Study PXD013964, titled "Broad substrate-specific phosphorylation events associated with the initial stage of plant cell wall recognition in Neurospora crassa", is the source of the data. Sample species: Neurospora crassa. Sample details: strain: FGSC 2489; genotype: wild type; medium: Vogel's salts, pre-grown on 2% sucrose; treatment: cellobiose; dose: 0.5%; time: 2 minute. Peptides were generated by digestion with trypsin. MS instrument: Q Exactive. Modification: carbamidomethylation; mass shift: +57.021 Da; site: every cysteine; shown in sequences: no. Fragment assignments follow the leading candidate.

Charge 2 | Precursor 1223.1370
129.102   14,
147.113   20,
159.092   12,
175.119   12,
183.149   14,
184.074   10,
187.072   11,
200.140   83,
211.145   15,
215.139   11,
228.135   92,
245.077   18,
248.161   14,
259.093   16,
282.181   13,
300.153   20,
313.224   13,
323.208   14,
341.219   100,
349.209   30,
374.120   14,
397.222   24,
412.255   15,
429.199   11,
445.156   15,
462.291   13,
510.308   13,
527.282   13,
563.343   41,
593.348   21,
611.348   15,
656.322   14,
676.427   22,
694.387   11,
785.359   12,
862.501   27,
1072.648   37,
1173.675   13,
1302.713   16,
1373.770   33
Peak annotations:
147.113  y(1) +K
248.161  y(2) +T
349.209  y(3) +T
462.291  y(4) +L
563.343  y(5) +T
676.427  y(6) +L
862.501  y(7) +W
1072.648  y(9) +PI
1173.675  y(10) +T
1302.713  y(11) +E
1373.770  y(12) +A
228.135  b(2) +NL
341.219  b(3) +L
412.255  b(4) +A
527.282  b(5) +D
656.322  b(6) +E
785.359  b(7) +E
129.102  y(1)-H2O
323.208  b(3)-H2O
200.140  a(2)
313.224  a(3)
183.149  internal PI-CO
187.072  internal AD
211.145  internal PI
215.139  internal LT
245.077  internal DE
259.093  internal EE
300.153  internal LAD
374.120  internal DEE
397.222  internal PIW
429.199  internal LADE
445.156  internal ADEE
510.308  internal PIWL
159.092  immonium W
Peptide call: NLLADEESTVAETPIWLTLTTK - very high
Formula: C109H177N25O38
Theoretical neutral mass: 2444.2686 Da
Bonds covered: 17 of 21
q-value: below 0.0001
Protein match: Ribosomal L1 domain-containing protein 1 (NCU11321, A7UWT0)
Protein positions: 47-68
Organism: Neurospora crassa
Measured neutral mass: 2444.259 Da
Order taken from the database: N1-L2, S8-V10, P14-I15